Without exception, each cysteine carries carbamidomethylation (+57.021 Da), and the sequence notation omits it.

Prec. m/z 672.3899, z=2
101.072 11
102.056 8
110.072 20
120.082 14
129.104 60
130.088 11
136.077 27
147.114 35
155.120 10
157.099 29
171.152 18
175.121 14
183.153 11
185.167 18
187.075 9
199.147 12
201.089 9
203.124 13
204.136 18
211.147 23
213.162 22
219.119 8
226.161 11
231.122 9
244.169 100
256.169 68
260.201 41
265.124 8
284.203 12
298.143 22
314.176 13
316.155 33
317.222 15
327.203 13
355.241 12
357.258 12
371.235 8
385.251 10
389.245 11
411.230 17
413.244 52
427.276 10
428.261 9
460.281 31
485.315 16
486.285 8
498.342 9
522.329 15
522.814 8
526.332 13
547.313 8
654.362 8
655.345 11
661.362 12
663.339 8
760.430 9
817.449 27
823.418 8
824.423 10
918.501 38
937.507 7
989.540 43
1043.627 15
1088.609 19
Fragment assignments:
147.114: y1
204.136: y2
317.222: y3
547.313: y5
661.362: y6
760.430: y7
817.449: y8
918.501: y9
989.540: y10
1088.609: y11
157.099: b2
256.169: b3
355.241: b4
130.088: y1-NH3
129.104: a2
371.235: internal VVAT
102.056: Imm-E
Suggested sequence: GVVVATGVNTEIGK (prob. 0.99)
Modifications: none | Formula: C58H102N16O20 | Monoisotopic mass: 1342.7456 Da | Matched intensity: 35% | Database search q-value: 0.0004 | From protein: Sarcoplasmic/endoplasmic reticulum calcium ATPase 2 (ATP2A2, P16615) | Protein's organism: Homo sapiens | Stretches of unproven order: G1-V2, T10-E11

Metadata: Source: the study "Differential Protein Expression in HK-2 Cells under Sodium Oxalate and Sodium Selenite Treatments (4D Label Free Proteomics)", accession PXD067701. Sample: Homo sapiens. The sample: strain: HK-2; material: cells. Digestion protease: trypsin. Fragmentation: HCD; instrument: Q Exactive.